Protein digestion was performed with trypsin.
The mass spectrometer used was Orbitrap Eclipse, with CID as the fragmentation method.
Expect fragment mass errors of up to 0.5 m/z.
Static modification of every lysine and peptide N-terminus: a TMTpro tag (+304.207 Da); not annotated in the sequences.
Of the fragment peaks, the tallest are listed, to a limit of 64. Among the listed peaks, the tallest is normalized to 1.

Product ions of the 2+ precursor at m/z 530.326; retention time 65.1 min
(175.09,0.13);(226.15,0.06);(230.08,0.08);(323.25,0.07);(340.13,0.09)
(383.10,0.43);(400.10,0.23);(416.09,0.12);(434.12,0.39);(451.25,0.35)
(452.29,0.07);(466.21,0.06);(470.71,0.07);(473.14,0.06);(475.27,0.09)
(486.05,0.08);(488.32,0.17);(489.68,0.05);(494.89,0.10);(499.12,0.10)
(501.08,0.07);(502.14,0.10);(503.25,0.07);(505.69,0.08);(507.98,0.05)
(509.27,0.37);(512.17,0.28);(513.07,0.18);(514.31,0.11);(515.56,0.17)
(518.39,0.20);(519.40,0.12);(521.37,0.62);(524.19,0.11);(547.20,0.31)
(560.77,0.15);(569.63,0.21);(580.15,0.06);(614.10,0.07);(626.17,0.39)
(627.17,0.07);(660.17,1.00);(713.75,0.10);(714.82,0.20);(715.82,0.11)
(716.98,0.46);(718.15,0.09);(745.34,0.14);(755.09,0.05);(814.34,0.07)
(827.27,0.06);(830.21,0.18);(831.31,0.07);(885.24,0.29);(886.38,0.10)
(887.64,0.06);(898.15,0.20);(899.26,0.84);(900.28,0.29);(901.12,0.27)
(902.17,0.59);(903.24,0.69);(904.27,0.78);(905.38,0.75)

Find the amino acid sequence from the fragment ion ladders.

The precursor sits at m/z 530.326 with charge 2+, so the neutral mass is 1058.637 Da.

y ladder (C-terminus first), start = water + proton (19.018):
y1 175.09: +156.07 = R
y? 400.10: +225.01 = a gap that could be P + Q
y? 626.17: +226.07 = a gap that could be E + P, or L/I + L/I
Between the last y ion and the whole peptide (MH+): 433.47 = E with the terminal +304.21

b ladder, read from the N-terminal end, beginning with a proton (1.007):
b1 434.12: +433.11 = E with the terminal +304.21
b2 547.20: +113.08 = L/I
b3 660.17: +112.97 = L/I
b5 814.34: +154.17 = a gap that could be G + P
b6 885.24: +70.90 = A
What remains between the final b ion and the whole peptide (MH+, less water)? 156.39 = R

What the steps support is ELL[154.17 Da]AR; they leave the rest open. L stands for leucine or isoleucine, which have the same mass.

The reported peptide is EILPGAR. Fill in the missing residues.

- PG: calculated 154.074, observed 154.17
Its calculated mass is 1058.641 Da, and the precursor gives 1058.637.

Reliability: 0.90
Explained peaks: 175.09: y1, 400.10: y4, 434.12: b1, 521.37: precursor-H2O(2+), 547.20: b2, 626.17: y6, 627.17: y6 iso1, 660.17: b3, 814.34: b5, 885.24: b6, 886.38: b6 iso1